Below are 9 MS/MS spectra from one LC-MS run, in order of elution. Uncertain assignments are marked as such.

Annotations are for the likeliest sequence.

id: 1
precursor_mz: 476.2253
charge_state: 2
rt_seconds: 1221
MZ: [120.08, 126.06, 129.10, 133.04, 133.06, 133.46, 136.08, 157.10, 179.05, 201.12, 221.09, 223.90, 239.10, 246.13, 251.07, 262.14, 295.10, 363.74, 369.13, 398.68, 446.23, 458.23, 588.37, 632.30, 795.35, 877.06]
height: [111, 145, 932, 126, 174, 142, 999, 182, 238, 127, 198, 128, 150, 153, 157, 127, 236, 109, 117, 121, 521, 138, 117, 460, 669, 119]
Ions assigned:
262.14,y2
446.23,y4
632.30,y6
795.35,y7
157.10,b2
129.10,a2
136.08,Y immonium
Potential peptides: {"GVYGEPSDK": "80%"}

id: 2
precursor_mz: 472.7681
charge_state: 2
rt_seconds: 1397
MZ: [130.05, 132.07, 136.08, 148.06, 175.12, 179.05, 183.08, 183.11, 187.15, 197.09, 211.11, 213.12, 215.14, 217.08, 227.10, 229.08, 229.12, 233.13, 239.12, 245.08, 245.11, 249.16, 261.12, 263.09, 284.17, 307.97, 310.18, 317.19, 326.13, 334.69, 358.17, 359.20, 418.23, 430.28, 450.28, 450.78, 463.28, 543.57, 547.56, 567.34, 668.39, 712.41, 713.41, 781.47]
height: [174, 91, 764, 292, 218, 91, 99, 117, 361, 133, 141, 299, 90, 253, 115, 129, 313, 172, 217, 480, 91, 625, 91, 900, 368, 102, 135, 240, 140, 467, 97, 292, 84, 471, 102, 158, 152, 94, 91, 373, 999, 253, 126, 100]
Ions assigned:
175.12,y1
317.19,y3
430.28,y4
567.34,y5
284.17,y5++
668.39,y6
334.69,y6++
781.47,y7
249.16,a2
187.15,int(IT-CO)
215.14,int(IT)
239.12,int(TH)
136.08,Y immonium
Potential peptides: {"YITHIAAR": "95%"}

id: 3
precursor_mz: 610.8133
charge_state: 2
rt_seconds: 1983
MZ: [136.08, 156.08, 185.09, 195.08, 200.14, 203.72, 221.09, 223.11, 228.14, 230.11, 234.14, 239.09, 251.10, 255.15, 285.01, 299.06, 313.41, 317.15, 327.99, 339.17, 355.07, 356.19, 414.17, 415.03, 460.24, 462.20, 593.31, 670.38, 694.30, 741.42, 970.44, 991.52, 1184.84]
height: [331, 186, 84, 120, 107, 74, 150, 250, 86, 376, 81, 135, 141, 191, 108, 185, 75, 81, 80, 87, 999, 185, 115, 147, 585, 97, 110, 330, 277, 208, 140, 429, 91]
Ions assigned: no assignments
Potential peptides: not identified

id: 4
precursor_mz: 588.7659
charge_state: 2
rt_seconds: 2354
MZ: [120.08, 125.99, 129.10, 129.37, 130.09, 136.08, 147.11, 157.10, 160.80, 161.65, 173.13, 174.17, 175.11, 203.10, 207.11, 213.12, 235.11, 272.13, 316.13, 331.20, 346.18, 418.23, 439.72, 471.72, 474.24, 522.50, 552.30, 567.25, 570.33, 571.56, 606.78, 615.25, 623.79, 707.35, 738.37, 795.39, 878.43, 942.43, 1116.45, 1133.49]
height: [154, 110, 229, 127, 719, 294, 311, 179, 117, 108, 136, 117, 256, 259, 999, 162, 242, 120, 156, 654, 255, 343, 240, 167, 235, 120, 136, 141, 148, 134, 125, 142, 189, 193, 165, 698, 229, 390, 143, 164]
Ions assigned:
147.11,y1
552.30,y4
738.37,y6
795.39,y7
942.43,y8
471.72,y8++
235.11,b2
129.10,y1-H2O
130.09,y1-NH3
878.43,y8-CH4SO
439.72,y8-CH4SO++
207.11,a2
120.08,F immonium
136.08,Y immonium
Potential peptides: {"SFM[+15.9949]GGEEYLK": "85%"}

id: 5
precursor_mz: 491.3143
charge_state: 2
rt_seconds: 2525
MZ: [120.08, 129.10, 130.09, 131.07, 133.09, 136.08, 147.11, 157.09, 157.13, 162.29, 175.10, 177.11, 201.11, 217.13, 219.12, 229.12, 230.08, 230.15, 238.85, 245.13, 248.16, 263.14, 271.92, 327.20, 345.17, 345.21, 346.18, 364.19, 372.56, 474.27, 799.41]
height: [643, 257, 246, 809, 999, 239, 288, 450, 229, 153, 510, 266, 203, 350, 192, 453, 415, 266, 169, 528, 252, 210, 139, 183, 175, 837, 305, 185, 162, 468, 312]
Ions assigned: no assignments
Potential peptides: not identified

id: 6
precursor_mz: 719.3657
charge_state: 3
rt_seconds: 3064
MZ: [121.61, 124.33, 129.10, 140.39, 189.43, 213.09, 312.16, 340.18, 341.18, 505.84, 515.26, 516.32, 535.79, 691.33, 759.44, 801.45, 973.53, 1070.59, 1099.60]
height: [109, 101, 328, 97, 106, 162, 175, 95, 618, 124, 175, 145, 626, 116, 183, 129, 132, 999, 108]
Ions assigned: no assignments
Potential peptides: no confident match

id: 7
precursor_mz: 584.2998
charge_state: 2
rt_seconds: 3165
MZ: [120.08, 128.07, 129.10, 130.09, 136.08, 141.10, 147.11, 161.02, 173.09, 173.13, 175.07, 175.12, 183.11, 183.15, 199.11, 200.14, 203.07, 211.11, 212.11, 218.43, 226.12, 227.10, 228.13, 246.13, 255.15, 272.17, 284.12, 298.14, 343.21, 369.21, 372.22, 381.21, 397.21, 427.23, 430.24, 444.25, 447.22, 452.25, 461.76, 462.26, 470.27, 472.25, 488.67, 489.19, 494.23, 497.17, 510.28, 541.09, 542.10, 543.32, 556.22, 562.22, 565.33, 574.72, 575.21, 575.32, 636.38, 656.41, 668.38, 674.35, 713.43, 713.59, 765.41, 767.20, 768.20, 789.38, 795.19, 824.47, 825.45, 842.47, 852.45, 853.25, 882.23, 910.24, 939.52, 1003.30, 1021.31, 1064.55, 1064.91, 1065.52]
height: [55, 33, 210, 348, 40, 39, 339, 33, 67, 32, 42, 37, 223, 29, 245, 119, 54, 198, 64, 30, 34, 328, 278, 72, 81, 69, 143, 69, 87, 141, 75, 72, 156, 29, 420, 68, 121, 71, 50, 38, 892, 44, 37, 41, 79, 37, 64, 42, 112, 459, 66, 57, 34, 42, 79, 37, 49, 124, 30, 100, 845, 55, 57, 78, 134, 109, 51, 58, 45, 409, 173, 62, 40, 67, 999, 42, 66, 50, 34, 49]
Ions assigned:
147.11,y1
381.21,y3
452.25,y4
565.33,y5
636.38,y6
765.41,y7
852.45,y8
203.07,b2
129.10,y1-H2O
130.09,y1-NH3
200.14,y2-H2O
298.14,b3-H2O
175.07,a2
136.08,Y immonium
Potential peptides: {"DSLSEAIAYAK": "90%"}

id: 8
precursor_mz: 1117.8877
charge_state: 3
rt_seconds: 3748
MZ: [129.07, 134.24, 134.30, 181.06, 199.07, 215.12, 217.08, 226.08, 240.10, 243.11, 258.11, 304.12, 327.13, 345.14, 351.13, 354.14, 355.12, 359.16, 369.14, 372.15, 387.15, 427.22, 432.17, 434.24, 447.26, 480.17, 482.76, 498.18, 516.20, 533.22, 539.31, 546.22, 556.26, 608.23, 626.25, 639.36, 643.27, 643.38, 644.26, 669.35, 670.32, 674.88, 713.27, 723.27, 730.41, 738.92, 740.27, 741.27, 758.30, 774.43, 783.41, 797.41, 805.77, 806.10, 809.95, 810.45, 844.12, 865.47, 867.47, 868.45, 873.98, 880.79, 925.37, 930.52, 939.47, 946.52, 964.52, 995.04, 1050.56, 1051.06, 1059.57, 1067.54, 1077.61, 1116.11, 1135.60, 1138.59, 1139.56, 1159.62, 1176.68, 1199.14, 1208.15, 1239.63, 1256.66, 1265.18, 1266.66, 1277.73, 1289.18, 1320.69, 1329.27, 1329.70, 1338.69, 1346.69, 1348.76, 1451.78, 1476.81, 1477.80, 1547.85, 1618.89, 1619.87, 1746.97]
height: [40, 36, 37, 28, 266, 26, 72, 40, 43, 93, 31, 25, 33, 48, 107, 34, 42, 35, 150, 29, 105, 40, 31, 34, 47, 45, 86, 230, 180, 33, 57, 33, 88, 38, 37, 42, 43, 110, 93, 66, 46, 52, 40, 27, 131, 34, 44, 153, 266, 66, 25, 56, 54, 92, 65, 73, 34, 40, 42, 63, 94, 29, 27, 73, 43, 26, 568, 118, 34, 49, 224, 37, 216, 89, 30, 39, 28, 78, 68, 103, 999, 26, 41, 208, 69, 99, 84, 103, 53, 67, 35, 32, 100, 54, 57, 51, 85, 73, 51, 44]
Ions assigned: no assignments
Potential peptides: unidentified

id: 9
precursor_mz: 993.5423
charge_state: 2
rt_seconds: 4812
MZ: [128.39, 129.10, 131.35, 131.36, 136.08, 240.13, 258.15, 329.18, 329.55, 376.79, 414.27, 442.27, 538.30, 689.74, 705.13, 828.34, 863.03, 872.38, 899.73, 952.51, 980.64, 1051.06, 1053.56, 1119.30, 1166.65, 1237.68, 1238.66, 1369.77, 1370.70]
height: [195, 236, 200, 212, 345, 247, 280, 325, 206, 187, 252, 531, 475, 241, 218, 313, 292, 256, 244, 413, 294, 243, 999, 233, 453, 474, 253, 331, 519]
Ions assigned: no assignments
Potential peptides: no peptide assigned

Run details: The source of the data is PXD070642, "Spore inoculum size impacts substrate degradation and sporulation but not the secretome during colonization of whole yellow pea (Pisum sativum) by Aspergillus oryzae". Species in the dataset: Lathyrus oleraceus and Aspergillus oryzae RIB40. The sample: material: aqueous extract of colonized pea; time: 7 days; medium: whole yellow pea (solid-state fermentation). The protein sample was treated with trypsin for digestion. What were the spectra measured on? Orbitrap Exploris 480.